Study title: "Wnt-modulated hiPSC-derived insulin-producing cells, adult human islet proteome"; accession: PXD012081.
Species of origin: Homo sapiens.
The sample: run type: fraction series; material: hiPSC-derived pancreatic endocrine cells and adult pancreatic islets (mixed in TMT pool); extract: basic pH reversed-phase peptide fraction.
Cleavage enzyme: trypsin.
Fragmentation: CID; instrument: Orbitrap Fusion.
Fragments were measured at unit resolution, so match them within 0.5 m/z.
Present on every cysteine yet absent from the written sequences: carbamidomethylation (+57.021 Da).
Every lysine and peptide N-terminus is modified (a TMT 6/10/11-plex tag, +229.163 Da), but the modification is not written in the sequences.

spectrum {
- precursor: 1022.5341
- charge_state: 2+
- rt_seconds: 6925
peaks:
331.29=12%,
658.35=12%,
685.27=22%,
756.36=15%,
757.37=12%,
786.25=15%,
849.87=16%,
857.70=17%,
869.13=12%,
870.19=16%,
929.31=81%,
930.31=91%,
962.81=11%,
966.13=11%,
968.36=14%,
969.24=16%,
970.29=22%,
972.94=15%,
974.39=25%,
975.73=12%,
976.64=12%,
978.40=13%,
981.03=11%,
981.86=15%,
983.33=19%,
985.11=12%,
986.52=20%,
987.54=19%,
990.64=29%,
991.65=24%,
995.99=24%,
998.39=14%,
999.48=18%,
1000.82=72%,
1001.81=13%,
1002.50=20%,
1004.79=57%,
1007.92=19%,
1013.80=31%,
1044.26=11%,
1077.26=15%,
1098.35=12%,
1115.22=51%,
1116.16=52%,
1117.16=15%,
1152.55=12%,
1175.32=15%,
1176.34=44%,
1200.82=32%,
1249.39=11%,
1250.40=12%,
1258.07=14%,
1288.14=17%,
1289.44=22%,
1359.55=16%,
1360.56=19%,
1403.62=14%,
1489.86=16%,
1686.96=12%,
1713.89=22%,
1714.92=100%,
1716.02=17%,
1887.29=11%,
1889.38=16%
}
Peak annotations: 929.31 y9 | 1044.26 y10 | 1175.32 y11 | 1359.55 y13 | 1713.89 y16 | 331.29 b1 | 685.27 b4 | 756.36 b5 | 1115.22 b8 | 983.33 b7-NH3 | 1098.35 b8-NH3 | 1013.80 parent-H2O++
Peptide matches:
1. TPQEAIMDGTEIAVSPR 90%
Modifications: only the fixed ones
Molecular formula: C84[13C]4H147N22[15N]O30S
Mass error: +1.3 ppm
Explained intensity: 21%
Bonds covered: 6 of 16
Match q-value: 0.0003
Taxon: Homo sapiens
Observed mass: 2043.054 Da
Order not shown by the fragments: P2-E4, G9-R17